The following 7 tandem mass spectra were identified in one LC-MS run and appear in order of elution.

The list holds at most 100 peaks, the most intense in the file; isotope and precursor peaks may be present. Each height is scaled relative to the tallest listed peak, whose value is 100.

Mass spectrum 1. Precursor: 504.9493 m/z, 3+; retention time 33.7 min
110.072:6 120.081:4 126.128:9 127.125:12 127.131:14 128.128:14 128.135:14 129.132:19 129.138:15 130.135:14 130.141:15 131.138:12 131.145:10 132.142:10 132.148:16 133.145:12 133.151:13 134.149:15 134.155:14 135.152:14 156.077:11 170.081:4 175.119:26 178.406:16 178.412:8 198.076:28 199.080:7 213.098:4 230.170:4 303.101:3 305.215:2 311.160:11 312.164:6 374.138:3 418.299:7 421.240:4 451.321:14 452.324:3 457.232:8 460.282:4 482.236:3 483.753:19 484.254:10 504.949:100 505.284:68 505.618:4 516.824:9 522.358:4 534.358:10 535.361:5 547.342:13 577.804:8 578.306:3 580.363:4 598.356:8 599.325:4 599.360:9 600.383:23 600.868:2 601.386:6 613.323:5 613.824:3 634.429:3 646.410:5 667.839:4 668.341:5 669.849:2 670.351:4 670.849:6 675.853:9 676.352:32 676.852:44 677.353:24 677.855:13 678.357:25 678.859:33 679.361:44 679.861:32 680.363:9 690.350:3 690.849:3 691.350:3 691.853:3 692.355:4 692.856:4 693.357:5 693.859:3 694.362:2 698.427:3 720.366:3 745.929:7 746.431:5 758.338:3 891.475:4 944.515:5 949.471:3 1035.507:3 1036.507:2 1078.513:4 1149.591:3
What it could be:
1) (tmtpro)-IETQDIQALR and a sodium ion in place of a proton (+21.982 Da), position not fixed by the fragments	90%
Peak annotations: 126.128 reporter ion, 127.125 reporter ion, 127.131 reporter ion, 128.128 reporter ion, 128.135 reporter ion, 129.132 reporter ion, 129.138 reporter ion, 130.135 reporter ion, 130.141 reporter ion, 131.138 reporter ion, 131.145 reporter ion, 132.142 reporter ion, 132.148 reporter ion, 133.145 reporter ion, 133.151 reporter ion, 134.149 reporter ion, 134.155 reporter ion, 135.152 reporter ion, 175.119 y1, 305.215 whole tag, 418.299 b1, 483.753 y8²⁺, 484.254 y8²⁺ M+1, 504.949 precursor³⁺, 505.284 precursor³⁺ M+1, 505.618 precursor³⁺ M+2, 547.342 b2, 600.383 y5, 601.386 y5 M+1, 720.366 y6-NH3, 949.471 y8-NH3, 1078.513 y9-NH3

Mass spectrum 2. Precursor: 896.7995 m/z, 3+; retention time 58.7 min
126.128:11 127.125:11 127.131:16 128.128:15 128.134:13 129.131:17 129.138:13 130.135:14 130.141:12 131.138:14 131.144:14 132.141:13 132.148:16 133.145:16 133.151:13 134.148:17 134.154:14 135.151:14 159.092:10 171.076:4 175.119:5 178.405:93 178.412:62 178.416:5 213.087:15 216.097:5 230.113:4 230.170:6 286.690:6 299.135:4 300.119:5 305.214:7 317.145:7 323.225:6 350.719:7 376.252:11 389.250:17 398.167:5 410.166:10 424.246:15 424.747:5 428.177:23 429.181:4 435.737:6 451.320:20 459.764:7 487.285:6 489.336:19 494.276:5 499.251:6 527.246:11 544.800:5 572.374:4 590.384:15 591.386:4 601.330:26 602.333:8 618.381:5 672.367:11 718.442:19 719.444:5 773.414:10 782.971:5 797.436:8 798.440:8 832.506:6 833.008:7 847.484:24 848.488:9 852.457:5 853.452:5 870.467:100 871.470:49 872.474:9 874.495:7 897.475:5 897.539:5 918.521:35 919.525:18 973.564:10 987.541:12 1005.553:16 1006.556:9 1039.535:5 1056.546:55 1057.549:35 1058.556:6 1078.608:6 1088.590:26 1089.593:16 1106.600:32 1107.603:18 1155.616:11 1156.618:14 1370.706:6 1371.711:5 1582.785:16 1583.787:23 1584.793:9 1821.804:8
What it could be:
1) (tmtpro)-ALTQEASTPDSQVWPTAPDITR	99%
Peak annotations: 126.128 reporter ion, 127.125 reporter ion, 127.131 reporter ion, 128.128 reporter ion, 128.134 reporter ion, 129.131 reporter ion, 129.138 reporter ion, 130.135 reporter ion, 130.141 reporter ion, 131.138 reporter ion, 131.144 reporter ion, 132.141 reporter ion, 132.148 reporter ion, 133.145 reporter ion, 133.151 reporter ion, 134.148 reporter ion, 134.154 reporter ion, 135.151 reporter ion, 159.092 Imm-W, 175.119 y1, 213.087 int(PD), 216.097 int(SQ), 230.113 int(TQ), 300.119 int(PDS), 305.214 whole tag, 376.252 b1, 389.250 y3, 428.177 int(PDSQ), 429.181 int(PDSQ) M+1, 435.737 y8²⁺, 489.336 b2, 527.246 int(PDSQV), 572.374 b3-H2O, 590.384 b3, 591.386 b3 M+1, 601.330 y5, 602.333 y5 M+1, 672.367 y6, 718.442 b4, 719.444 b4 M+1, 773.414 y7, 847.484 b5, 848.488 b5 M+1, 852.457 y8-H2O, 870.467 y8, 871.470 y8 M+1, 872.474 y8 M+2, 918.521 b6, 919.525 b6 M+1, 987.541 b7-H2O, 1005.553 b7, 1006.556 b7 M+1, 1056.546 y9, 1057.549 y9 M+1, 1058.556 y9 M+2, 1078.608 a8, 1088.590 b8-H2O, 1089.593 b8-H2O M+1, 1106.600 b8, 1107.603 b8 M+1, 1155.616 y10, 1156.618 y10 M+1, 1370.706 y12, 1371.711 y12 M+1, 1582.785 y14, 1583.787 y14 M+1, 1584.793 y14 M+2

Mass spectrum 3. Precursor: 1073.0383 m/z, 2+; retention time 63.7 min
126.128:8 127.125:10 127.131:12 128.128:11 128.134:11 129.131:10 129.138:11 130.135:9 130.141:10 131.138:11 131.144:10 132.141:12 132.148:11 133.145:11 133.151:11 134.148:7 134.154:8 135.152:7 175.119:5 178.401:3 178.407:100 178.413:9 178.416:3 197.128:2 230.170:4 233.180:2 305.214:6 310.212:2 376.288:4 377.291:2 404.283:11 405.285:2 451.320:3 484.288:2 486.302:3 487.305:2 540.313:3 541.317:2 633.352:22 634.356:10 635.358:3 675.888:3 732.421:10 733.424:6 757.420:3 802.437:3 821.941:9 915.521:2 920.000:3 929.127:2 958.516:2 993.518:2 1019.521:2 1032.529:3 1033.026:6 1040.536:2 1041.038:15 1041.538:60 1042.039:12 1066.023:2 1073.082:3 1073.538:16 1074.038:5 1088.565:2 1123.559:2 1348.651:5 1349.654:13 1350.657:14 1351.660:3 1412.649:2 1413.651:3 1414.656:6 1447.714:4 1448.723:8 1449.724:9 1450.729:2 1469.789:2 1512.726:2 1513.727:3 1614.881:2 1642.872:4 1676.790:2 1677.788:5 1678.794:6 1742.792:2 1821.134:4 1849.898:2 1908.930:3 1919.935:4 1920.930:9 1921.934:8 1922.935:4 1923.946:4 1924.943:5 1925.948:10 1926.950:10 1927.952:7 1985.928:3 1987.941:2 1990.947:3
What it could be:
1) (tmtpro)-VNDVPEEFM(ox)YNPLTR picked at isotope +1	85%
Peak annotations: 126.128 reporter ion, 127.125 reporter ion, 127.131 reporter ion, 128.128 reporter ion, 128.134 reporter ion, 129.131 reporter ion, 129.138 reporter ion, 130.135 reporter ion, 130.141 reporter ion, 131.138 reporter ion, 131.144 reporter ion, 132.141 reporter ion, 132.148 reporter ion, 133.145 reporter ion, 133.151 reporter ion, 134.148 reporter ion, 134.154 reporter ion, 135.152 reporter ion, 175.119 y1, 305.214 whole tag, 376.288 a1, 377.291 a1 M+1, 404.283 b1, 405.285 b1 M+1, 486.302 y4, 633.352 b3, 634.356 b3 M+1, 635.358 b3 M+2, 732.421 b4, 733.424 b4 M+1, 958.516 b6, 993.518 y8-CH4SO, 1040.536 precursor-CH4SO²⁺, 1041.038 precursor-CH4SO²⁺ M+1, 1348.651 y11-CH4SO, 1349.654 y11-CH4SO M+1, 1350.657 y11-CH4SO M+2, 1351.660 y11-CH4SO M+3, 1412.649 y11, 1413.651 y11 M+1, 1447.714 y12-CH4SO, 1448.723 y12-CH4SO M+1, 1449.724 y12-CH4SO M+2, 1450.729 y12-CH4SO M+3, 1676.790 y14-CH4SO, 1677.788 y14-CH4SO M+1, 1678.794 y14-CH4SO M+2

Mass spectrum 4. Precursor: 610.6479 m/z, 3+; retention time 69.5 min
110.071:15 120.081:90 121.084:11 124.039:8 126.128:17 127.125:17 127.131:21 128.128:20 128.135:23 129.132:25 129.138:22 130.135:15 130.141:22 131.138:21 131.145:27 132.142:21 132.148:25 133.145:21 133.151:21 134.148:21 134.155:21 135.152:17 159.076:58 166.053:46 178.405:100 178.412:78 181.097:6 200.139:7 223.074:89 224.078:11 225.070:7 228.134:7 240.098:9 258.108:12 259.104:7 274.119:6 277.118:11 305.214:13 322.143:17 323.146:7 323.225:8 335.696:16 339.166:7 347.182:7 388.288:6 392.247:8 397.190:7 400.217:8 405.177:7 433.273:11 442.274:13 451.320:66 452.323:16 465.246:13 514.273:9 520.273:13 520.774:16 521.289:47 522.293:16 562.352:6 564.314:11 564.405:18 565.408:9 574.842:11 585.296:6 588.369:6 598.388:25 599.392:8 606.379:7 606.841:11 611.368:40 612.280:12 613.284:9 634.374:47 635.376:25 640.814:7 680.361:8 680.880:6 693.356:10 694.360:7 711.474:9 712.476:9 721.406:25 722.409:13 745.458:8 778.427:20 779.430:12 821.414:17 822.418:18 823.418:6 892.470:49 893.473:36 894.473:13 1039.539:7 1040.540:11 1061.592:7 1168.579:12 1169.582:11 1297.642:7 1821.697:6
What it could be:
1) (tmtpro)-SELSGNFEQVIVGM(ox)	99%
Peak annotations: 120.081 Imm-F, 121.084 Imm-F M+1, 126.128 reporter ion, 127.125 reporter ion, 127.131 reporter ion, 128.128 reporter ion, 128.135 reporter ion, 129.132 reporter ion, 129.138 reporter ion, 130.135 reporter ion, 130.141 reporter ion, 131.138 reporter ion, 131.145 reporter ion, 132.142 reporter ion, 132.148 reporter ion, 133.145 reporter ion, 133.151 reporter ion, 134.148 reporter ion, 134.155 reporter ion, 135.152 reporter ion, 159.076 y2-CH4SO, 166.053 y1, 223.074 y2, 224.078 y2 M+1, 259.104 int(SGN), 305.214 whole tag, 322.143 y3, 323.146 y3 M+1, 392.247 b1, 405.177 int(FEQ), 521.289 b2, 522.293 b2 M+1, 606.379 a3, 634.374 b3, 635.376 b3 M+1, 721.406 b4, 722.409 b4 M+1, 778.427 b5, 779.430 b5 M+1, 892.470 b6, 893.473 b6 M+1, 894.473 b6 M+2, 1039.539 b7, 1168.579 b8, 1169.582 b8 M+1

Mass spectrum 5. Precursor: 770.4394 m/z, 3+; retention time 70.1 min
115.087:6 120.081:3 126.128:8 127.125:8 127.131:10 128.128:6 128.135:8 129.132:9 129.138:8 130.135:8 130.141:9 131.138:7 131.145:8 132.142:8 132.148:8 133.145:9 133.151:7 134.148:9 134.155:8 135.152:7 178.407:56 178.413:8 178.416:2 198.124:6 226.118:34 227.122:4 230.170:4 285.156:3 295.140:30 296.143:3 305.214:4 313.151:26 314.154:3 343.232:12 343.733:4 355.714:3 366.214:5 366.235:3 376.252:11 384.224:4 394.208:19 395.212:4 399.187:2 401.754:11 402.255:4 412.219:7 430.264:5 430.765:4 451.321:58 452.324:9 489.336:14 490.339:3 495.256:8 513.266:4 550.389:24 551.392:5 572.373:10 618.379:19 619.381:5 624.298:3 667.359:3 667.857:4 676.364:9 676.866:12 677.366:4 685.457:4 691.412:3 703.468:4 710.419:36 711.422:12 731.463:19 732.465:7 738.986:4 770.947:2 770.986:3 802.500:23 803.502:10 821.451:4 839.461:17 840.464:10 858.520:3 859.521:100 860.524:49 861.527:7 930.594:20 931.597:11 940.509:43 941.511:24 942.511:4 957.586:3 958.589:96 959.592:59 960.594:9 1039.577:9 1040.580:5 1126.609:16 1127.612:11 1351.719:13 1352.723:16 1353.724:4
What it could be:
1) (tmtpro)-AIT(fo)IAGVPQSVTEC(cam)VK(tmtpro)	90%
Peak annotations: 126.128 reporter ion, 127.125 reporter ion, 127.131 reporter ion, 128.128 reporter ion, 128.135 reporter ion, 129.132 reporter ion, 129.138 reporter ion, 130.135 reporter ion, 130.141 reporter ion, 131.138 reporter ion, 131.145 reporter ion, 132.142 reporter ion, 132.148 reporter ion, 133.145 reporter ion, 133.151 reporter ion, 134.148 reporter ion, 134.155 reporter ion, 135.152 reporter ion, 198.124 int(PQ-CO), 226.118 int(PQ), 227.122 int(PQ) M+1, 295.140 int(PQS-H2O), 296.143 int(PQS-H2O) M+1, 305.214 whole tag, 313.151 int(PQS), 314.154 int(PQS) M+1, 355.714 y3²⁺, 376.252 b1, 412.219 int(VPQS), 451.321 y1, 452.324 y1 M+1, 489.336 b2, 490.339 b2 M+1, 513.266 int(PQSVT), 550.389 y2, 551.392 y2 M+1, 618.379 b3, 619.381 b3 M+1, 667.359 y9-H2O²⁺, 667.857 y9-NH3²⁺, 676.364 y9²⁺, 676.866 y9²⁺ M+1, 677.366 y9²⁺ M+2, 703.468 a4, 710.419 y3, 711.422 y3 M+1, 731.463 b4, 732.465 b4 M+1, 802.500 b5, 803.502 b5 M+1, 821.451 y4-H2O, 839.461 y4, 840.464 y4 M+1, 859.521 b6, 860.524 b6 M+1, 861.527 b6 M+2, 930.594 a7, 931.597 a7 M+1, 940.509 y5, 941.511 y5 M+1, 942.511 y5 M+2, 958.589 b7, 959.592 b7 M+1, 960.594 b7 M+2, 1039.577 y6, 1040.580 y6 M+1, 1126.609 y7, 1127.612 y7 M+1, 1351.719 y9, 1352.723 y9 M+1, 1353.724 y9 M+2

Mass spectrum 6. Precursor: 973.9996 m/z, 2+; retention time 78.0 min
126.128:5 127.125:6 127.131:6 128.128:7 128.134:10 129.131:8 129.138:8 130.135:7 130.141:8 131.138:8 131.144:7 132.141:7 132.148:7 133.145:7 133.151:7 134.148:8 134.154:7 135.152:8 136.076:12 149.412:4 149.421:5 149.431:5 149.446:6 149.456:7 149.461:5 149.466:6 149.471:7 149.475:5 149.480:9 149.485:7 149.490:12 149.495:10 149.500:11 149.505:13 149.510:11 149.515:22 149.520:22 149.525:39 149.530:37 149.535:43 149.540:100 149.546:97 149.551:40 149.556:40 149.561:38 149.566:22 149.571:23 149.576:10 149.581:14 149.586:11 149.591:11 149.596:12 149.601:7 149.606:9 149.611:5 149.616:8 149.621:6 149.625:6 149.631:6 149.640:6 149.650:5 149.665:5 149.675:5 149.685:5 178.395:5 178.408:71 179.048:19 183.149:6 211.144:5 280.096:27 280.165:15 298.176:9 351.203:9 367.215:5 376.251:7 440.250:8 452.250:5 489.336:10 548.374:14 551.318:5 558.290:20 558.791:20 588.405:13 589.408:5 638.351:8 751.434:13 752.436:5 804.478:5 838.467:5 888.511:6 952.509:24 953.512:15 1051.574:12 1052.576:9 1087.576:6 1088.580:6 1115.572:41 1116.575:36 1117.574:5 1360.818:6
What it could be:
1) (tmtpro)-M(ox)VSISNYPLSAALTC(cam)	90%
Peak annotations: 126.128 reporter ion, 127.125 reporter ion, 127.131 reporter ion, 128.128 reporter ion, 128.134 reporter ion, 129.131 reporter ion, 129.138 reporter ion, 130.135 reporter ion, 130.141 reporter ion, 131.138 reporter ion, 131.144 reporter ion, 132.141 reporter ion, 132.148 reporter ion, 133.145 reporter ion, 133.151 reporter ion, 134.148 reporter ion, 134.154 reporter ion, 135.152 reporter ion, 136.076 Imm-Y, 179.048 y1, 280.096 y2, 452.250 b1, 551.318 b2, 638.351 b3, 751.434 b4, 752.436 b4 M+1, 838.467 b5, 888.511 b6-CH4SO, 952.509 b6, 953.512 b6 M+1, 1051.574 b7-CH4SO, 1052.576 b7-CH4SO M+1, 1087.576 a7, 1088.580 a7 M+1, 1115.572 b7, 1116.575 b7 M+1, 1117.574 b7 M+2

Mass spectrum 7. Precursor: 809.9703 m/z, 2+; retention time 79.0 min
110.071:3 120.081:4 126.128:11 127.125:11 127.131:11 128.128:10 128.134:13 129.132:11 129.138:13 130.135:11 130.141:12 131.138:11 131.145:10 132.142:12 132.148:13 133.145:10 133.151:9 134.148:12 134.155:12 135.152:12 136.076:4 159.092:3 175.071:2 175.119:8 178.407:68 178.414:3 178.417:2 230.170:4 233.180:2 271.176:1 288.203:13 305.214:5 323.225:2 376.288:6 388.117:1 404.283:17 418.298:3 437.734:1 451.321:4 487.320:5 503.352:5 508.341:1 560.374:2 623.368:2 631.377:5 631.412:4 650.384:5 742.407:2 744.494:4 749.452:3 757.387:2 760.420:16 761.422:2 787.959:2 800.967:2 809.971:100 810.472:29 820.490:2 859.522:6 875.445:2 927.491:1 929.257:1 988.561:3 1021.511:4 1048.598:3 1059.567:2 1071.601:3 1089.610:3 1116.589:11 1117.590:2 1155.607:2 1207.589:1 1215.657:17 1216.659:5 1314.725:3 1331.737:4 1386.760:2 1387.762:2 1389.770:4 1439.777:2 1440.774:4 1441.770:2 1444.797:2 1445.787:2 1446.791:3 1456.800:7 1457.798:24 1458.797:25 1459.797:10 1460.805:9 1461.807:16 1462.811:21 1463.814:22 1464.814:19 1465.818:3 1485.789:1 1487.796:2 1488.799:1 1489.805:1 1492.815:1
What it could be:
1) (tmtpro)-VVGALDETLELR	99%
Peak annotations: 126.128 reporter ion, 127.125 reporter ion, 127.131 reporter ion, 128.128 reporter ion, 128.134 reporter ion, 129.132 reporter ion, 129.138 reporter ion, 130.135 reporter ion, 130.141 reporter ion, 131.138 reporter ion, 131.145 reporter ion, 132.142 reporter ion, 132.148 reporter ion, 133.145 reporter ion, 133.151 reporter ion, 134.148 reporter ion, 134.155 reporter ion, 135.152 reporter ion, 175.119 y1, 271.176 y2-NH3, 288.203 y2, 305.214 whole tag, 376.288 a1, 404.283 b1, 503.352 b2, 560.374 b3, 631.377 y5, 631.412 b4, 742.407 y6-H2O, 744.494 b5, 760.420 y6, 761.422 y6 M+1, 800.967 precursor-H2O²⁺, 809.971 precursor²⁺, 810.472 precursor²⁺ M+1, 859.522 b6, 875.445 y7, 988.561 b7, 1059.567 y9, 1071.601 b8-H2O, 1089.610 b8, 1116.589 y10, 1117.590 y10 M+1, 1215.657 y11, 1216.659 y11 M+1, 1331.737 b10

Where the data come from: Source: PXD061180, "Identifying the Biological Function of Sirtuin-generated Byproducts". Taxon: Homo sapiens. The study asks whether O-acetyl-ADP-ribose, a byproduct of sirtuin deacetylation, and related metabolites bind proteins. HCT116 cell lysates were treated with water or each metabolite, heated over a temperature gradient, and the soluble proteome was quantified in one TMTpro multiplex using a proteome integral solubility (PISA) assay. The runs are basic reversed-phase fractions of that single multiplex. Experimental condition: strain: HCT116; material: cell lysate; extract: soluble fraction after 48-58 °C heat gradient; multiplexed treatments: water control, O-acetyl-ADP-ribose, ADP-ribose, nicotinamide, NAD, AMP (1 mM each). Protease for the digest: trypsin. Fragment spectra were generated by HCD and measured on Orbitrap Fusion Lumos.